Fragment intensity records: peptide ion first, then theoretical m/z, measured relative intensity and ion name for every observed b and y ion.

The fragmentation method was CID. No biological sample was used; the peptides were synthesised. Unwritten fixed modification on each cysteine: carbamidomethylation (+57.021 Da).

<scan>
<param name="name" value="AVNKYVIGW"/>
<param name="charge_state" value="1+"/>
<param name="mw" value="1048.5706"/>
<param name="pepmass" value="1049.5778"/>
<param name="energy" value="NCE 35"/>
<peak_mz>375.20 413.25 474.27 576.31 637.33 675.38 765.43 788.47 845.49 879.47 978.54</peak_mz>
<y>1 8 1 18 2 54 5 100 38 7 1</y>
<assignment>"y3" "b4" "y4" "b5" "y5" "b6" "y6" "b7" "b8" "y7" "y8"</assignment>
</scan>

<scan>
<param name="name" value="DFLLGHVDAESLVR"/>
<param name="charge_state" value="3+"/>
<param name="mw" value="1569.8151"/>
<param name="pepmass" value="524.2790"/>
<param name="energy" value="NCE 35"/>
<peak_mz>175.12 194.14 237.66 263.10 274.19 302.18 337.70 342.18 376.19 387.27 391.71 395.21 444.74 449.23 474.30 484.75 489.27 513.27 541.78 546.29 549.27 592.78 598.33 603.35 649.32 654.87 674.38 683.35 698.86 728.40 782.42 789.41 888.48 897.45 968.48 1082.56 1097.53 1184.56 1297.64</peak_mz>
<y>2 1 1 21 4 1 1 1 16 3 1 1 1 1 9 3 10 1 42 1 6 3 32 3 2 100 2 1 1 1 1 1 1 1 1 1 1 1 1</y>
<assignment>"y1" "y3++" "y4++" "b2" "y2" "y5++" "y6++" "b6++" "b3" "y3" "b7++" "y7++" "y8++" "b8++" "y4" "b9++" "b4" "y9++" "y10++" "b5" "b10++" "b11++" "y11++" "y5" "b12++" "y12++" "y6" "b6" "b13++" "y13++" "b7" "y7" "y8" "b8" "b9" "y10" "b10" "b11" "b12"</assignment>
</scan>

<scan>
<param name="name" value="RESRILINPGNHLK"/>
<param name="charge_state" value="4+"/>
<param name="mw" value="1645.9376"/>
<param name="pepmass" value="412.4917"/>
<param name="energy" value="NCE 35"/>
<peak_mz>133.09 147.11 171.10 177.10 187.10 190.11 199.13 222.46 252.49 256.15 260.20 260.48 265.15 286.15 290.18 298.17 321.69 328.20 333.19 360.55 373.18 378.23 379.56 390.21 397.26 425.59 434.77 446.75 454.61 463.26 503.30 511.30 529.28 540.32 559.84 568.32 625.85 642.37 665.37 681.40 694.38 755.45 779.42 892.50</peak_mz>
<y>1 14 5 1 3 1 8 1 5 3 25 25 8 19 1 3 14 8 100 9 9 92 17 15 71 3 79 4 46 53 38 38 2 9 3 54 18 3 39 2 17 1 1 1</y>
<assignment>"y3+++" "y1" "y4+++" "b4+++" "b3++" "y5+++" "y3++" "y6+++" "b6+++" "y4++" "y2" "y7+++" "b4++" "b2" "b7+++" "y8+++" "b5++" "b8+++" "y6++" "b9+++" "b3" "b6++" "b10+++" "y7++" "y3" "y11+++" "b7++" "y8++" "y12+++" "b12+++" "y9++" "y4" "b4" "b9++" "y10++" "y5" "b11++" "b5" "y6" "y12++" "b12++" "b6" "y7" "y8"</assignment>
</scan>

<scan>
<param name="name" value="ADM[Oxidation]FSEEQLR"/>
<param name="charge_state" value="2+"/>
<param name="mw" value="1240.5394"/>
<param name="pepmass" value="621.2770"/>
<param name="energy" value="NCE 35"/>
<peak_mz>175.12 187.07 288.20 334.11 381.19 416.26 481.18 528.24 545.30 568.21 585.76 674.35 697.25 761.38 826.29 908.45 954.35 1055.48 1067.44 1170.51</peak_mz>
<y>2 1 20 28 1 23 17 78 39 15 12 42 12 100 13 64 12 3 17 1</y>
<assignment>"y1" "b2" "y2" "b3" "y6++" "y3" "b4" "y8++" "y4" "b5" "y9++" "y5" "b6" "y6" "b7" "y7" "b8" "y8" "b9" "y9"</assignment>
</scan>

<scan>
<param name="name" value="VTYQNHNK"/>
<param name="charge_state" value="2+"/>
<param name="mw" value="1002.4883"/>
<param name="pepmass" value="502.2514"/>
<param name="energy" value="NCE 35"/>
<peak_mz>147.11 201.12 261.16 364.19 372.18 398.21 402.19 429.20 452.72 492.25 512.26 606.29 640.32 743.35 803.38 857.39 904.43</peak_mz>
<y>17 100 2 6 26 1 1 9 4 3 3 1 1 53 2 10 1</y>
<assignment>"y1" "b2" "y2" "b3" "b6++" "y3" "y6++" "b7++" "y7++" "b4" "y4" "b5" "y5" "b6" "y6" "b7" "y7"</assignment>
</scan>

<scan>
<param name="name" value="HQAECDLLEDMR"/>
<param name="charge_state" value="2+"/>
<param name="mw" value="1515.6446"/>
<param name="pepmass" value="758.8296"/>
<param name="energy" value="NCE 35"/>
<peak_mz>266.12 306.16 337.16 371.13 421.19 446.22 466.20 484.22 526.23 550.23 606.25 626.24 626.27 663.31 671.77 690.30 741.26 776.40 854.35 891.42 967.43 1051.45 1096.47 1180.50 1211.50 1251.53 1342.54 1379.59</peak_mz>
<y>5 18 2 6 5 2 4 4 2 7 1 6 6 7 5 6 100 8 4 4 3 9 4 6 22 34 4 3</y>
<assignment>"b2" "y2" "b3" "b6++" "y3" "y7++" "b4" "b8++" "y8++" "y4" "b10++" "b5" "y10++" "y5" "b11++" "y11++" "b6" "y6" "b7" "y7" "b8" "y8" "b9" "y9" "b10" "y10" "b11" "y11"</assignment>
</scan>

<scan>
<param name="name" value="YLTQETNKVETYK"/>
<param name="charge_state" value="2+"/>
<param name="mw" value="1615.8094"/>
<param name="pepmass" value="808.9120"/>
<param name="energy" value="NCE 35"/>
<peak_mz>277.15 310.18 378.20 411.22 441.24 491.76 506.26 539.28 540.27 556.29 603.80 620.31 635.30 639.33 654.33 670.84 727.38 735.86 736.35 767.43 850.39 881.47 978.49 982.52 1077.56 1111.56 1206.60 1239.62 1307.65 1340.67 1453.75 1470.71</peak_mz>
<y>5 8 3 16 1 1 2 1 15 3 3 8 6 14 4 100 12 3 3 7 2 13 5 37 16 31 23 10 11 19 3 9</y>
<assignment>"b2" "y2" "b3" "y3" "y7++" "y8++" "b4" "b9++" "y4" "y9++" "b10++" "y10++" "b5" "y5" "b11++" "y11++" "y12++" "b12++" "b6" "y6" "b7" "y7" "b8" "y8" "b9" "y9" "b10" "y10" "b11" "y11" "y12" "b12"</assignment>
</scan>

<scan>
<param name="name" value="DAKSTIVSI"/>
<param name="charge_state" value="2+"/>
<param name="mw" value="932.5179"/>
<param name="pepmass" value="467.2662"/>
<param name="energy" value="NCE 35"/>
<peak_mz>132.10 187.07 219.13 252.13 315.17 318.20 358.20 374.23 401.72 402.20 409.75 431.29 503.25 532.33 616.33 619.37 715.40 747.46 802.43 818.50</peak_mz>
<y>1 4 59 1 2 15 4 1 30 30 2 6 5 1 24 4 100 5 28 1</y>
<assignment>"y1" "b2" "y2" "b5++" "b3" "y3" "b7++" "y7++" "b8++" "b4" "y8++" "y4" "b5" "y5" "b6" "y6" "b7" "y7" "b8" "y8"</assignment>
</scan>

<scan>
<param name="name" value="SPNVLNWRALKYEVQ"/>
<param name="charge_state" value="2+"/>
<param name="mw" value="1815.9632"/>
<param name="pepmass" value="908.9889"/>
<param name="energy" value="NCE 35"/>
<peak_mz>299.14 375.19 398.20 484.26 511.29 538.25 576.32 596.83 625.33 640.37 653.85 666.35 710.39 721.90 759.92 779.43 786.42 811.41 816.95 835.95 850.47 865.47 967.51 1006.57 1038.55 1151.63 1192.65 1279.73 1306.69 1419.77 1442.79 1518.84 1571.83 1632.89 1670.90 1729.94</peak_mz>
<y>2 2 9 1 8 11 1 1 5 6 1 21 2 38 6 7 63 3 8 100 7 5 21 9 13 82 13 52 17 14 12 3 5 1 1 1</y>
<assignment>"b3" "y3" "b4" "b8++" "b5" "y4" "b10++" "y9++" "b6" "b11++" "y10++" "y5" "y11++" "b12++" "y12++" "y6" "b13++" "b7" "y13++" "b14++" "y7" "y14++" "b8" "y8" "b9" "b10" "y9" "b11" "y10" "y11" "b12" "y12" "b13" "y13" "b14" "y14"</assignment>
</scan>

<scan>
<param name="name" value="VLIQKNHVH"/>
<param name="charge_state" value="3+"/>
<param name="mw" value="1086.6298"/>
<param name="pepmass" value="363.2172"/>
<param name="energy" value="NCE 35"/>
<peak_mz>128.08 156.08 196.61 213.16 253.63 255.15 317.67 326.24 348.72 381.70 392.20 417.25 438.25 454.30 466.79 494.79 506.25 582.40 634.34 696.44 762.40 833.50</peak_mz>
<y>1 4 1 12 1 1 1 1 1 3 1 1 100 1 2 30 1 1 2 1 1 1</y>
<assignment>"y2++" "y1" "y3++" "b2" "y4++" "y2" "y5++" "b3" "b6++" "y6++" "y3" "b7++" "y7++" "b4" "b8++" "y8++" "y4" "b5" "y5" "b6" "y6" "b7"</assignment>
</scan>

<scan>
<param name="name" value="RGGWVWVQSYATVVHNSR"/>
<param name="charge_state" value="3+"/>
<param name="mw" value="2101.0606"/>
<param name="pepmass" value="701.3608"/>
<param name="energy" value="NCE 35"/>
<peak_mz>214.13 229.12 257.13 262.15 271.15 306.66 356.20 371.69 376.19 406.72 421.23 442.24 457.23 485.26 513.25 528.77 556.30 567.29 610.30 612.32 631.32 711.39 742.38 745.88 773.89 795.41 812.44 823.43 841.45 863.94 883.47 916.47 920.97 964.48 969.51 973.49 1046.54 1056.54 1133.57 1219.60 1261.63 1290.64 1360.70 1391.69 1490.75 1589.82</peak_mz>
<y>1 4 7 5 5 8 8 8 22 19 14 17 12 12 71 24 48 26 42 100 17 35 38 16 14 6 82 17 57 28 53 11 47 13 26 12 18 25 21 9 9 10 3 2 3 3</y>
<assignment>"b2" "b4++" "y4++" "y2" "b3" "y5++" "y6++" "b6++" "y3" "y7++" "b7++" "y8++" "b4" "b8++" "y4" "b9++" "b5" "y10++" "b10++" "y5" "y11++" "y6" "b6" "b13++" "y13++" "b14++" "y7" "y14++" "b7" "b15++" "y8" "y15++" "b16++" "b17++" "b8" "y17++" "y9" "b9" "y10" "b10" "y11" "b11" "y12" "b12" "b13" "b14"</assignment>
</scan>